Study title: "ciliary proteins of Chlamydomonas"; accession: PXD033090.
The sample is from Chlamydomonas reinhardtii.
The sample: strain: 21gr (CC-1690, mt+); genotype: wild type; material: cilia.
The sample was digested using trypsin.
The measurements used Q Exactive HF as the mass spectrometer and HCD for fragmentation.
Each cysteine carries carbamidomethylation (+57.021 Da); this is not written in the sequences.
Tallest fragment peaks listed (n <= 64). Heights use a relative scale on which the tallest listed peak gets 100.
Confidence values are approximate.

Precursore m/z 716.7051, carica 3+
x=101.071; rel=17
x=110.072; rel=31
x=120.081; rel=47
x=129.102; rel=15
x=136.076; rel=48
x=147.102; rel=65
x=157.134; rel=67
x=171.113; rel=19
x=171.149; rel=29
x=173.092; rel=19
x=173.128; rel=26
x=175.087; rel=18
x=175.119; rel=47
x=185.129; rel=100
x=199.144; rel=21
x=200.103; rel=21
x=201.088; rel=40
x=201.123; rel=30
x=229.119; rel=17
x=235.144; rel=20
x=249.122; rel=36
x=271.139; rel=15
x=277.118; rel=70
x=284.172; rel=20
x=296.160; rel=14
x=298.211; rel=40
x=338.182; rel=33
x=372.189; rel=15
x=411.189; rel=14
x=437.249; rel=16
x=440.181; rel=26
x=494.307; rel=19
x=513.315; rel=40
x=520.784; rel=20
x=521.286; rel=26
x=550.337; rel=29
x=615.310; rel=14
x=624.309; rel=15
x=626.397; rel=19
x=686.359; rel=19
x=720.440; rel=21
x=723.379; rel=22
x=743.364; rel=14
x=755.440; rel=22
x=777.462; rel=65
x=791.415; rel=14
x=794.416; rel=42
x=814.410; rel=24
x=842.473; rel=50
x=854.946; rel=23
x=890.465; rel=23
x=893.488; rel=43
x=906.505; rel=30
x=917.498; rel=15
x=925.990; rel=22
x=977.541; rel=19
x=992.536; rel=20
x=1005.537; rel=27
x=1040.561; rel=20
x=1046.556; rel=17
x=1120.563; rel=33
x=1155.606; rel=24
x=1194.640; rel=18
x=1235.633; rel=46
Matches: {"VTGGSAAAQAVGGGSAEGGILVYR": 0.99}
PTMs: none
Formula: C91H150N28O32
Monoisotopic mass: 2147.0971 Da
Precursor mass error: -1.7 ppm
Intensity explained: 30%
Bonds covered: 13 of 23
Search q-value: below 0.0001
Source protein: Nephrocystin 3-like N-terminal domain-containing protein (CHLRE_01g039500v5, A0A2K3E799)
Position in protein: 550-573
Protein's organism: Chlamydomonas reinhardtii
Fragment annotation: 175.119 (y1); 338.182 (y2); 437.249 (y3); 550.337 (y4); 720.440 (y6); 777.462 (y7); 906.505 (y8); 977.541 (y9); 1235.633 (y13); 201.123 (b2); 615.310 (b8); 743.364 (b9); 814.410 (b10); 1046.556 (y10-18); 794.416 (y17-17^2); 173.128 (a2); 271.139 (int. AAQ); 101.071 (imm(Q)); 136.076 (imm(Y))
Looks chimeric with: EALDYSELPIQR, charge 2, m/z 717.37; its peaks: 201.088 (b2); 513.315 (y4); 626.397 (y5); 755.440 (y6); 842.473 (y7); 1005.537 (y8); 1120.563 (y9)